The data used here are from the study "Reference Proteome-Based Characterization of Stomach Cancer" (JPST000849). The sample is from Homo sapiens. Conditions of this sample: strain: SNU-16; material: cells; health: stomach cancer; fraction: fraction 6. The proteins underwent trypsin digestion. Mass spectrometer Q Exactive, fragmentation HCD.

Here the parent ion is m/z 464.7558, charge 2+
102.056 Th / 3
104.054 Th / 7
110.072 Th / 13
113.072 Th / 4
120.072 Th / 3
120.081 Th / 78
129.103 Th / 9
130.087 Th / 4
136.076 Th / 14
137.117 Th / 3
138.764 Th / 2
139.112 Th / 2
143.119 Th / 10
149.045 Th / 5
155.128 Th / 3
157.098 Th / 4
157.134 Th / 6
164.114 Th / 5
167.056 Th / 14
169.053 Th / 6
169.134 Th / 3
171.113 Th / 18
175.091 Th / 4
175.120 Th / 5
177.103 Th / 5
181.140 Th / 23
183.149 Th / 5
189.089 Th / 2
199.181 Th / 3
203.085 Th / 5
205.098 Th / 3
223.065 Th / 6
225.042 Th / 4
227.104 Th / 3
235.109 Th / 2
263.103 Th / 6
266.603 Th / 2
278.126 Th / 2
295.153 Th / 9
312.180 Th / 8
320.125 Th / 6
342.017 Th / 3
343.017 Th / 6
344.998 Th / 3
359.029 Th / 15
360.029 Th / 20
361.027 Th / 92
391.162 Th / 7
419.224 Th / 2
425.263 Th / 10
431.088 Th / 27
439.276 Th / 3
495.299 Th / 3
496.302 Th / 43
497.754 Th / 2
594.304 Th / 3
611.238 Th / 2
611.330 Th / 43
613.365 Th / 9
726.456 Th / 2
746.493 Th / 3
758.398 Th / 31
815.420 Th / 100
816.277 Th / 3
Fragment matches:
104.054,Imm-M
120.081,Imm-F
143.119,a2
164.114,y1-NH3
171.113,b2
177.103,internal GF-CO
181.140,y1
205.098,internal GF
235.109,internal FD-CO
263.103,internal FD
295.153,y2-NH3
312.180,y2
320.125,internal GFD
391.162,internal GFDA
425.263,y3
496.302,y4
594.304,y5-NH3
611.330,y5
758.398,y6
815.420,y7
Candidate peptides:
1) IGFDAIMR[Label:13C(6)] - 99%
Theoretical neutral mass: 927.4944 Da | Mass error: +2.9 ppm | Explained intensity: 56% | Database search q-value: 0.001 | Species: Homo sapiens | Order not fixed by the main ion series: none